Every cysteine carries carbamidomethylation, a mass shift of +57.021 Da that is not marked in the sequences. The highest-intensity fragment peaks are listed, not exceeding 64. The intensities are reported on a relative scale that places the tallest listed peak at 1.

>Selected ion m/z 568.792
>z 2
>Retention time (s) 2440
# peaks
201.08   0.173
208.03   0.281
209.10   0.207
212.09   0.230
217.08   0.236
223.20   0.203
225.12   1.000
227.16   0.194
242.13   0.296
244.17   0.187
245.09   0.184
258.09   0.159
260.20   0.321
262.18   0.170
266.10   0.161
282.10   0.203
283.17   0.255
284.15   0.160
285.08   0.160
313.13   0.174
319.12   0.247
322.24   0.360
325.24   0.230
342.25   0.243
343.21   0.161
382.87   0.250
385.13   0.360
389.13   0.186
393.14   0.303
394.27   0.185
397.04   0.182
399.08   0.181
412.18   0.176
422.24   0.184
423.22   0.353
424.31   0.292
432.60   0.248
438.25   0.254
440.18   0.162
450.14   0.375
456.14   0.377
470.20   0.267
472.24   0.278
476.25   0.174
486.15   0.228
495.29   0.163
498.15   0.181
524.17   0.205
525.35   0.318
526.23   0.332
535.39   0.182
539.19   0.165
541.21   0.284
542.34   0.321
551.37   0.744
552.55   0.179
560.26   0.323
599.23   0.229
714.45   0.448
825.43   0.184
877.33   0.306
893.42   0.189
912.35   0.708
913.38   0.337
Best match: SHGGFLDYLK
Est. probability: 0.99
Mods: none; Molecular formula: C53H77N13O15; Monoisotopic mass: 1135.5662 Da; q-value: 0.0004; From protein: 5-methyltetrahydropteroyltriglutamate--homocysteine methyltransferase (metE, P80877); Residues: 673-682; Protein's organism: Bacillus subtilis; Precursor neutral mass: 1135.569 Da; Order not fixed by the main ion series: G4-F5, L9-K10
Explained peaks: b(2) 225.12 | y(8) 912.35 | b(7) 714.45 | y(3) 423.22 | y(8) isotope 913.38 | parent-H2O^2 560.26 | y(2) 260.20 | y(9)^2 525.35 | b(8) 877.33 | y(2)-H2O 242.13 | b(6) 599.23 | b(5) 486.15 | b(3) 282.10

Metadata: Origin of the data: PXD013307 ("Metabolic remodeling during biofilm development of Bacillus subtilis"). The sample was taken from Bacillus subtilis subsp. subtilis NCIB 3610 = ATCC 6051 = DSM 10. The sample was digested using trypsin. The technique used to fragment the peptides was HCD. Fragments were measured at unit resolution, so match them within 0.5 m/z.